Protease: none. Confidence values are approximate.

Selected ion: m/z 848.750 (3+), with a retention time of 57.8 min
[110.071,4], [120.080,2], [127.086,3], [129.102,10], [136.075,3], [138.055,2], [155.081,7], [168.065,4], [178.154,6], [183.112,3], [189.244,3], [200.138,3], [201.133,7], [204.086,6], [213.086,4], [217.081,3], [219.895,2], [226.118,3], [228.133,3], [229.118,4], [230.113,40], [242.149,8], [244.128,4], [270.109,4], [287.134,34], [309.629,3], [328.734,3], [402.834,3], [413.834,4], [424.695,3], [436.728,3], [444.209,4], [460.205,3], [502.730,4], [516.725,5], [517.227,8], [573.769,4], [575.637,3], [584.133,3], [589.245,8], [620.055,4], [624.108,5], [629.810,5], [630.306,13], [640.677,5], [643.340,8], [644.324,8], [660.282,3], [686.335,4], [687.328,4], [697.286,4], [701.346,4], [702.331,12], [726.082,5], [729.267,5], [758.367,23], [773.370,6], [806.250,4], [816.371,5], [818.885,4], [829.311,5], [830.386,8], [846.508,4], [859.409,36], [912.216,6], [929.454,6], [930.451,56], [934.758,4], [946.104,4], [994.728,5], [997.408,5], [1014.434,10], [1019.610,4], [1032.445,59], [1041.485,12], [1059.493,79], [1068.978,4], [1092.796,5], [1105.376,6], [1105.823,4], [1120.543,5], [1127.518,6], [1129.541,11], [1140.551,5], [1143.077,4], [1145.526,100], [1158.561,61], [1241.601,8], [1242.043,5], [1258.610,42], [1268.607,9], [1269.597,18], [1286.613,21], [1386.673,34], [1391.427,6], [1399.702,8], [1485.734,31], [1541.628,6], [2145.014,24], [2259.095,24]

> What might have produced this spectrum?
  SEDKEINSEIIQVEATDKDLGPN | almost certain

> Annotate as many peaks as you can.
230.11 [y2], 287.13 [y3], 643.34 [y6], 758.37 [y7], 859.41 [y8], 930.45 [y9], 1059.49 [y10], 1158.56 [y11], 1286.61 [y12], 1399.70 [y13], 217.08 [b2], 460.21 [b4], 589.25 [b5], 702.33 [b6], 816.37 [b7], 1032.45 [b9], 516.73 [b9^2], 1145.53 [b10], 1258.61 [b11], 629.81 [b11^2], 1386.67 [b12], 1485.73 [b13], 2145.01 [b19], 213.09 [y2-NH3], 270.11 [y3-NH3], 1041.49 [y10-H2O], 1140.55 [y11-H2O], 1268.61 [y12-H2O], 1269.60 [y12-NH3], 1014.43 [b9-H2O], 1127.52 [b10-H2O], 1120.54 [b20-H2O^2], 127.09 [int(GP-CO)], 155.08 [int(GP)], 200.14 [int(IN-CO)], 228.13 [int(IN)], 229.12 [int(VE)], 242.15 [int(IQ)], 244.13 [int(DK)], 444.21 [int(EINS)]